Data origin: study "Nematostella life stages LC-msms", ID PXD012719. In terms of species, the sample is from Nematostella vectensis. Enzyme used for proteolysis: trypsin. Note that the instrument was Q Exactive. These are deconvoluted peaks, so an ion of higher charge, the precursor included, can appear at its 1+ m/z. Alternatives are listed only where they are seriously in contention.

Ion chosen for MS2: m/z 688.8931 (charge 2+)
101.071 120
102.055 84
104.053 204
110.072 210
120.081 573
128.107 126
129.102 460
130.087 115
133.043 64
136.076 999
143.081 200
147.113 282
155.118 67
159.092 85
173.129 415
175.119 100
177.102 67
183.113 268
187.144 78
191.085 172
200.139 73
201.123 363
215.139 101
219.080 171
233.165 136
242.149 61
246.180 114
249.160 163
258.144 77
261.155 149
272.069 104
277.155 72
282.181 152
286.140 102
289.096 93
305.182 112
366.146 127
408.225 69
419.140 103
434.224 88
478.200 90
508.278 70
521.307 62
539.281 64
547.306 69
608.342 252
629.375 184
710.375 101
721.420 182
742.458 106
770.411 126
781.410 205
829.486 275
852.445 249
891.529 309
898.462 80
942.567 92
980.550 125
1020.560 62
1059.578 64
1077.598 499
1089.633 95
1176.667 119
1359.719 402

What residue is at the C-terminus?
The residue is lysine (K).

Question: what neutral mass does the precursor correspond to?
Evaluating 2 × (m/z − 1.00728) gives 1375.772 Da.

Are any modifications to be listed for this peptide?
The answer is no.

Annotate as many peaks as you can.
147.113 is y1 | 261.155 is y2 | 408.225 is y3 | 521.307 is y4 | 608.342 is y5 | 721.420 is y6 | 891.529 is y8 | 1020.560 is y9 | 1077.598 is y10 | 1176.667 is y11 | 201.123 is b2 | 129.102 is y1-H2O | 130.087 is y1-NH3 | 1059.578 is y10-H2O | 183.113 is b2-H2O | 282.181 is b3-H2O | 173.129 is a2 | 258.144 is TVG internal | 286.140 is VGE internal | 102.055 is Imm-E | 120.081 is Imm-F

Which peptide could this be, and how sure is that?
  VTVGEGLLSLFNK 99%

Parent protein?
Calpain-6 (NEMVEDRAFT_v1g191580, A7SN59), residues 264 to 276.